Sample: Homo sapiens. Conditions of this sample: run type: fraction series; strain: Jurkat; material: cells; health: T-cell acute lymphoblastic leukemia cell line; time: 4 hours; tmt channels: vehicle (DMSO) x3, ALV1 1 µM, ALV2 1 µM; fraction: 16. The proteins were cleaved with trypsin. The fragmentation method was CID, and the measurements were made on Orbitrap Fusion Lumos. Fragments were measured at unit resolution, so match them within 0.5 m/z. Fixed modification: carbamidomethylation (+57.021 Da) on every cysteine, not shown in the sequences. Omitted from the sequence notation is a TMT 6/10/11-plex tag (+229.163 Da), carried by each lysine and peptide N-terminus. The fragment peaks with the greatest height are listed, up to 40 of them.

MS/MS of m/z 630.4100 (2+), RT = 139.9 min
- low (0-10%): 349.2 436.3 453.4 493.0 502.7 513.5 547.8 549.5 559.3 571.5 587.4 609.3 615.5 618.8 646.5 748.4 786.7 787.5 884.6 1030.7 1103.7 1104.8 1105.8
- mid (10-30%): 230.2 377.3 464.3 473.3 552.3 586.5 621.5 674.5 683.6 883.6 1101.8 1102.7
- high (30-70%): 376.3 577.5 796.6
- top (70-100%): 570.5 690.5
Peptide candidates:
1. FSILPPK	very strong
Chemical formula: C56[13C]8H104N10[15N]2O13
Monoisotopic mass: 1258.8055 Da
Precursor mass error: -0.0 ppm
Bond coverage: 6 of 6
From protein: Rap guanine nucleotide exchange factor 6 (RAPGEF6, Q8TEU7)
Protein positions: 685-691
Species: Homo sapiens
Neutral mass: 1258.805 Da
Peak assignments: 349.2 -> a1; 376.3 -> y1; 377.3 -> b1; 436.3 -> a2; 464.3 -> b2; 473.3 -> y2; 549.5 -> a3; 559.3 -> b3-H2O; 570.5 -> y3; 571.5 -> y3 13C; 577.5 -> b3; 621.5 -> p-H2O(2+); 683.6 -> y4; 690.5 -> b4; 787.5 -> b5; 796.6 -> y5; 883.6 -> y6; 884.6 -> b6